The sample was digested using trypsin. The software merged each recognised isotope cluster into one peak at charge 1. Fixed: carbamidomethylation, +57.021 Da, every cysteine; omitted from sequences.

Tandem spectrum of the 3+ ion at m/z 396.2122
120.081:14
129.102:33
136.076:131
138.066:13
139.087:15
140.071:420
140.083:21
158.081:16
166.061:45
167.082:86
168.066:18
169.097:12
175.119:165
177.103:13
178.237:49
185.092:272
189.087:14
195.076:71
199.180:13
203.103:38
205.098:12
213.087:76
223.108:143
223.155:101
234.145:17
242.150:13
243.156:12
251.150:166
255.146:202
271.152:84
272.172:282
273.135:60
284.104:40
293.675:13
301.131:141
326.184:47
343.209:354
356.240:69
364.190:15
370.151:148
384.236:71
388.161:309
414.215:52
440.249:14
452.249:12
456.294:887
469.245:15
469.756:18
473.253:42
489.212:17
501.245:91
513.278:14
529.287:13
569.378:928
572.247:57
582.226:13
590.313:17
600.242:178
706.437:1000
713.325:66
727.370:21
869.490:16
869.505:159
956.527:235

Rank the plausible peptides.
1. ETSYHLLAPR | high, 99%

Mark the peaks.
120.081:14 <?>
129.102:33 <?>
136.076:131 <imm(Y)>
138.066:13 <?>
139.087:15 <?>
140.071:420 <?>
140.083:21 <?>
158.081:16 <?>
166.061:45 <?>
167.082:86 <?>
168.066:18 <?>
169.097:12 <internal AP>
175.119:165 <y1>
177.103:13 <?>
178.237:49 <?>
185.092:272 <?>
189.087:14 <internal TS>
195.076:71 <?>
199.180:13 <?>
203.103:38 <a2>
205.098:12 <?>
213.087:76 <b2-H2O>
223.108:143 <?>
223.155:101 <internal HL-CO>
234.145:17 <?>
242.150:13 <?>
243.156:12 <?>
251.150:166 <internal HL>
255.146:202 <y2-NH3>
271.152:84 <?>
272.172:282 <y2>
273.135:60 <internal YH-CO>
284.104:40 <?>
293.675:13 <?>
301.131:141 <internal YH>
326.184:47 <y3-NH3>
343.209:354 <y3>
356.240:69 <?>
364.190:15 <?>
370.151:148 <internal SYH-H2O>
384.236:71 <?>
388.161:309 <internal SYH>
414.215:52 <internal YHL>
440.249:14 <?>
452.249:12 <?>
456.294:887 <y4>
469.245:15 <?>
469.756:18 <?>
473.253:42 <?>
489.212:17 <internal TSYH>
501.245:91 <internal SYHL>
513.278:14 <?>
529.287:13 <y9^2>
569.378:928 <y5>
572.247:57 <?>
582.226:13 <?>
590.313:17 <?>
600.242:178 <b5-H2O>
706.437:1000 <y6>
713.325:66 <b6-H2O>
727.370:21 <?>
869.490:16 <?>
869.505:159 <y7>
956.527:235 <y8>

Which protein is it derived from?
UHRF1-binding protein 1-like isoform X1 (LOC118271114, A0A9R0DQT8, Spodoptera frugiperda), residues 307 to 316 (shared; other genes: 4).

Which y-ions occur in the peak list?
y1, y2, y3, y4, y5, y6, y7, y8 and y9.